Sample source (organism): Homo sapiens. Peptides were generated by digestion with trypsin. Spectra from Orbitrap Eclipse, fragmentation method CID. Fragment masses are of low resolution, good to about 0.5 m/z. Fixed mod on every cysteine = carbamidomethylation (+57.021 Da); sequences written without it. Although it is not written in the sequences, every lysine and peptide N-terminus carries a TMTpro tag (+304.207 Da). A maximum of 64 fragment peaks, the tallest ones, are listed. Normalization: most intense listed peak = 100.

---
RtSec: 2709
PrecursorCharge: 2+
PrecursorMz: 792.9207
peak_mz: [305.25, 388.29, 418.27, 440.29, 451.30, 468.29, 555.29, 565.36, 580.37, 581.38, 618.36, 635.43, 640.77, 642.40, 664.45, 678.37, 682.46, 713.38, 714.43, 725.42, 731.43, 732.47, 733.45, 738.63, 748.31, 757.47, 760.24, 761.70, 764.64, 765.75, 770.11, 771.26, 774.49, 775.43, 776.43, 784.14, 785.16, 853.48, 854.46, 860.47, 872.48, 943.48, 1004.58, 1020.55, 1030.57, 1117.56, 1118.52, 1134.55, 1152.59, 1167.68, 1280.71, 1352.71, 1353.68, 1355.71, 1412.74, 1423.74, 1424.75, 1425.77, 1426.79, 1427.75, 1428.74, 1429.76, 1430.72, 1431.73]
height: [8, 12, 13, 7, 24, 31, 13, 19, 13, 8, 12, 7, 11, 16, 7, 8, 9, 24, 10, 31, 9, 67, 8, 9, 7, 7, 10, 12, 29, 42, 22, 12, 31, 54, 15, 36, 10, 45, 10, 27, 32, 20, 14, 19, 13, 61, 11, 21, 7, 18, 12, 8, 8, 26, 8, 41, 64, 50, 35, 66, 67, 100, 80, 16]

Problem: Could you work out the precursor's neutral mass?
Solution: Neutral mass: 1583.827 Da; formula: (m/z − 1.00728) × 2.

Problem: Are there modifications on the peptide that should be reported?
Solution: None.

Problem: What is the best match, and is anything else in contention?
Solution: YSSAFCNK
Reliability: 99%

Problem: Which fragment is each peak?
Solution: {"y1": 451.30, "y2": 565.36, "y3": 725.42, "y4": 872.48, "y5": 943.48, "y6": 1030.57, "y7": 1117.56, "b1": 468.29, "b2": 555.29, "b3": 642.40, "b4": 713.38, "b5": 860.47, "b6": 1020.55, "b7": 1134.55, "a1": 440.29, "precursor-H2O++": 784.14, "b4 13C": 714.43, "y7 13C": 1118.52}